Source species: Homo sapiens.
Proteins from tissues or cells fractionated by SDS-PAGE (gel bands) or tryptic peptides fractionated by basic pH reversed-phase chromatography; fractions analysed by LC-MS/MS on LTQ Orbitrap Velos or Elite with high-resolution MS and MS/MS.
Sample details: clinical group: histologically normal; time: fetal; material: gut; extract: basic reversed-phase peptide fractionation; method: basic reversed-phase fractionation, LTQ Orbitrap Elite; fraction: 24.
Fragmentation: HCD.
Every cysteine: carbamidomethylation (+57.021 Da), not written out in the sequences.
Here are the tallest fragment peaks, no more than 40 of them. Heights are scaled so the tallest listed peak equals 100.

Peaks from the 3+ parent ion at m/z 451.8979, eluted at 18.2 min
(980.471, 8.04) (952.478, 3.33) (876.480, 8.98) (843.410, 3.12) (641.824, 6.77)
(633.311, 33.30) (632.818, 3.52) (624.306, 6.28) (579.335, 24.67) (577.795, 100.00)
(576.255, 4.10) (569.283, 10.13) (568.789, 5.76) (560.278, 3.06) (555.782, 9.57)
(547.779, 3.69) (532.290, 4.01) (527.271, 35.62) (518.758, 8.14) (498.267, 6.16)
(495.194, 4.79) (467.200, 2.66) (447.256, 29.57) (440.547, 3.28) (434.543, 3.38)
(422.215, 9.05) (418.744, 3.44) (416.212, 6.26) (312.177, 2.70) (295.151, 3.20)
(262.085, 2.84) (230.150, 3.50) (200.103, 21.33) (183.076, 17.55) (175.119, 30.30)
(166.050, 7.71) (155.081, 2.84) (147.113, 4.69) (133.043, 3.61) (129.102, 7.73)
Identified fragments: 175.12 y1, 312.18 y2, 579.34 y5, 418.74 y7++, 447.26 y8++, 527.27 y9++, 577.80 y10++, 641.82 y11++, 200.10 b2, 295.15 y2-NH3, 876.48 y8-NH3, 518.76 y9-NH3++, 568.79 y10-H2O++, 569.28 y10-NH3++, 632.82 y11-H2O++, 633.31 y11-NH3++, 183.08 b2-NH3, 155.08 int. PG, 262.09 int. TC, 133.04 immonium C(cam)
Match: AQTCGTRPGLHR, 99%
Calculated monoisotopic mass: 1352.6732 Da
Precursor mass error: -0.9 ppm
Intensity explained: 77%
Source protein: IgGFc-binding protein (FCGBP, Q9Y6R7)
Protein's organism: Homo sapiens
Measured neutral mass: 1352.672 Da
Order taken from the database: T6-R7, P8-L10